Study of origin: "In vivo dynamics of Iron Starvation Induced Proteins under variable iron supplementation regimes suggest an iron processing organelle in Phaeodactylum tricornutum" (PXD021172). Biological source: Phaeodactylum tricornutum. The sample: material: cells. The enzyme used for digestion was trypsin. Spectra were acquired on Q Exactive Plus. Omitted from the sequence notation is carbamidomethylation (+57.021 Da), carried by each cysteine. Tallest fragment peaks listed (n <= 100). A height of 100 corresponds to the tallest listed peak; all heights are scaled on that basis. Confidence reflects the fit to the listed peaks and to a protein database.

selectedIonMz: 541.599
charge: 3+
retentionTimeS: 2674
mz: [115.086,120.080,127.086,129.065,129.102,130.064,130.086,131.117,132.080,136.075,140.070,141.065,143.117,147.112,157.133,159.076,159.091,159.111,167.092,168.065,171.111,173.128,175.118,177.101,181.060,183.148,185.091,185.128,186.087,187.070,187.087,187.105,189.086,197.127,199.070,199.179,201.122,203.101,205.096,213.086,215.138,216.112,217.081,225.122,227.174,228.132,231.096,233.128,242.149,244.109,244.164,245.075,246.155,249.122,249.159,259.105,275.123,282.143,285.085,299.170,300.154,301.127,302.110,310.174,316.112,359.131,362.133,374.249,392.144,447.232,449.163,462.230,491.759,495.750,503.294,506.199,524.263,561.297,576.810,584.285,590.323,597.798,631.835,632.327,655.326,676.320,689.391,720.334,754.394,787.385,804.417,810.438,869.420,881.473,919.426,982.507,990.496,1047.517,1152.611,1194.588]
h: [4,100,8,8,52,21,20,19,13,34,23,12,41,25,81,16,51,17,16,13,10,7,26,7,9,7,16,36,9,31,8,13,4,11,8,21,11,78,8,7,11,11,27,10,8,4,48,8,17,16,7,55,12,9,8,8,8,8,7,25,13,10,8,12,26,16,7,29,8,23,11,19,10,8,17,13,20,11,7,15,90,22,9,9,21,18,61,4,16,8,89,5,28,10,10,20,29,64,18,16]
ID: LADEFGWDVSEARK
Reliability: 0.99
Bonds covered: 11 of 13
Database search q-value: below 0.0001
Protein match: Tr-type G domain-containing protein (PTTT1_LOCUS10886, A0A8J9X1A3)
Protein positions: 526-539
Protein's organism: Phaeodactylum tricornutum
Residues whose order the peaks leave open: L1-A2, A12-R13
Interpreted peaks: 147.112 y1 +K, 374.249 y3 +AR, 503.294 y4 +E, 590.323 y5 +S, 689.391 y6 +V, 804.417 y7 +D, 990.496 y8 +W, 495.750 y8²⁺, 1047.517 y9 +G, 524.263 y9²⁺, 1194.588 y10 +F, 597.798 y10²⁺, 185.128 b2 +LA, 300.154 b3 +D, 129.102 y1-H2O, 130.086 y1-NH3, 787.385 y7-NH3, 282.143 b3-H2O, 157.133 a2, 316.112 ADE internal, 359.131 GWD internal, 392.144 DEF internal, 449.163 DEFG internal, 506.199 FGWD internal, 120.080 immonium F, 159.091 immonium W
Likely also present: TELQGLLDVAHHYK (3+, m/z 541.95): 231.096 b2, 310.174 y2, 447.232 y3, 655.326 y5, 754.394 y6, 869.420 y7, 982.507 y8, 1152.611 y10